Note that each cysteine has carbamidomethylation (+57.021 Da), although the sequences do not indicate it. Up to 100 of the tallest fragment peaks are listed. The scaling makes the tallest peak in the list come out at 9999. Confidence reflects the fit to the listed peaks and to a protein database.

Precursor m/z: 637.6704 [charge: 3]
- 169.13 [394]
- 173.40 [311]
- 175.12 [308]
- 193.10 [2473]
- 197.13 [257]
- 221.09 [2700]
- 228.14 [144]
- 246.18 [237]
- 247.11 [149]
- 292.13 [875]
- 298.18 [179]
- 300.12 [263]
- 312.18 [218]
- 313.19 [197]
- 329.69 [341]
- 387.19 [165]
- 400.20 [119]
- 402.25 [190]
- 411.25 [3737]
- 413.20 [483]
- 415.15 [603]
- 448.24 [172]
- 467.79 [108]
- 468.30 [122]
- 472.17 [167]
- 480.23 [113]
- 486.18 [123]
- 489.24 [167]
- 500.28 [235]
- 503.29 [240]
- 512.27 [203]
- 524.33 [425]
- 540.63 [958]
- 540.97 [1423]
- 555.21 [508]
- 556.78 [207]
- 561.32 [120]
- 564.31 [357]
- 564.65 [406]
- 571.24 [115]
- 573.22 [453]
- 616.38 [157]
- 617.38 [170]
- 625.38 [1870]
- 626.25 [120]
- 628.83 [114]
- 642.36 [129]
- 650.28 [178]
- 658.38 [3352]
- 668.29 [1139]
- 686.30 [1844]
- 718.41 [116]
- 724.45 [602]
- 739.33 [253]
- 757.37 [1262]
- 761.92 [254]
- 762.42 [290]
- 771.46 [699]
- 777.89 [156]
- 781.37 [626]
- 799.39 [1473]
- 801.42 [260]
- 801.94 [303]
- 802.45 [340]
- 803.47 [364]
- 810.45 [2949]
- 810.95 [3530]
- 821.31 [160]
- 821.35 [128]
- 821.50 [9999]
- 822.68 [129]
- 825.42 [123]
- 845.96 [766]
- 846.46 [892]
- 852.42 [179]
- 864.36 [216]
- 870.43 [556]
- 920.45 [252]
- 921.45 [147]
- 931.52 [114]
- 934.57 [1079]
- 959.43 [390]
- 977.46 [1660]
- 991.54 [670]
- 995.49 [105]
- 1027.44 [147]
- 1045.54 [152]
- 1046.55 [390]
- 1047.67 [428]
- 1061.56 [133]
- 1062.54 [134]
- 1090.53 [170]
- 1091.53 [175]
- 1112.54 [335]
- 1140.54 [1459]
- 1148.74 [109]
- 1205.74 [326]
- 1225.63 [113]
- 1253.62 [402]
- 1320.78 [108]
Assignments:
- y(1), 175.12
- y(2), 312.18
- y(3), 411.25
- y(4), 524.33
- y(5), 625.38
- y(5)++, 313.19
- y(6), 724.45
- y(7), 821.50
- y(8), 934.57
- y(8)++, 467.79
- y(9), 1047.67
- y(11), 1205.74
- y(12), 1320.78
- y(13)++, 718.41
- y(14)++, 761.92
- y(15)++, 810.45
- y(15)+++, 540.63
- y(16)++, 845.96
- y(16)+++, 564.31
- b(2), 221.09
- b(3), 292.13
- y(7)-H2O++, 402.25
- y(15)-NH3++, 801.94
- a(2), 193.10
- int PV-CO, 169.13
- int PV, 197.13
- int PVT, 298.18
- int PSD, 300.12
- int DGTL, 387.19
- int PSDD, 415.15
- int PSDDG, 472.17
- int PSDDGT, 573.22
- y(8)++ 13C, 468.30
- y(15)+++ 13C, 540.97
- y(16)+++ 13C, 564.65
- y(14)++ 13C, 762.42
- y(15)++ 13C, 810.95
- y(16)++ 13C, 846.46
Putative IDs:
1. GYAPSDDGTLIPVTLVHR (confident, 99%)
Chemical formula: C85H135N23O27; Mass error: -0.2 ppm; Matched intensity: 62%; Backbone bonds with an ion: 15 of 17; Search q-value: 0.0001; Species: Ferrimicrobium acidiphilum; Measured neutral mass: 1909.989 Da; Order taken from the database: G1-Y2, G8-T9

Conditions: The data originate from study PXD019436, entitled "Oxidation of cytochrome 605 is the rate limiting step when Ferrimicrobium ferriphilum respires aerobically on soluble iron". Sample origin: Ferrimicrobium acidiphilum DSM 19497. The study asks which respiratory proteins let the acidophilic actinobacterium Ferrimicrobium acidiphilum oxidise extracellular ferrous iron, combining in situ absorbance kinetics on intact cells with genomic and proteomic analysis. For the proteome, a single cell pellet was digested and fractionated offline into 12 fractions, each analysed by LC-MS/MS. Experimental condition: run type: fraction series; strain: DSM 19497; material: cells; fraction: basic reverse phase fraction 11. Cleavage enzyme: trypsin. Measured on Orbitrap Fusion (HCD).